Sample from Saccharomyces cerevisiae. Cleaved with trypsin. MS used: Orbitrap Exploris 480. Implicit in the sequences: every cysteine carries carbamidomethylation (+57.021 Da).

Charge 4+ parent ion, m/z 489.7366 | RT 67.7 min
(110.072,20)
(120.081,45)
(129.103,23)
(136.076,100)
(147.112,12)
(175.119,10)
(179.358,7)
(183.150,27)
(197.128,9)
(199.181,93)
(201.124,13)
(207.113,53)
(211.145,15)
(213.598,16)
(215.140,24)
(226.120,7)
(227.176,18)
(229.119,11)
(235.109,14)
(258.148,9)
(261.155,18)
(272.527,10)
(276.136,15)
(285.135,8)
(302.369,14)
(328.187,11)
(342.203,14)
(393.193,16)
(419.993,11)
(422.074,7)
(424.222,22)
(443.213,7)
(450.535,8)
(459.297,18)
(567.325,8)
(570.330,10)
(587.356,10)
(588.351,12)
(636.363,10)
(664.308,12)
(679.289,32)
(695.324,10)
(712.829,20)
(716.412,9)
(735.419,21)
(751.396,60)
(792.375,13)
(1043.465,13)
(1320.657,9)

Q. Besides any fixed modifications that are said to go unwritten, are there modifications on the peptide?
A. The answer is no.

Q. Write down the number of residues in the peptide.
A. It contains 17 residues.

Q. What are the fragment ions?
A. Imm-H 110.072, Imm-F 120.081, Imm-Y 136.076, y(1) 175.119, a(2) 207.113, b(2) 235.109, y(3) 393.193, y(11)(3+) 443.213, y(11)(2+) 664.308, y(6) 679.289, y(12)(2+) 712.829, y(7) 792.375, y(9) 1043.465

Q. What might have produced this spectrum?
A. AYPLSPHFNHLGNDMSR 0.99

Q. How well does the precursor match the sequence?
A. Theory gives m/z 489.7350; the error is then +3.3 ppm.

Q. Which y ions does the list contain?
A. y1, y3, y6, y7, y9, y11 and y12.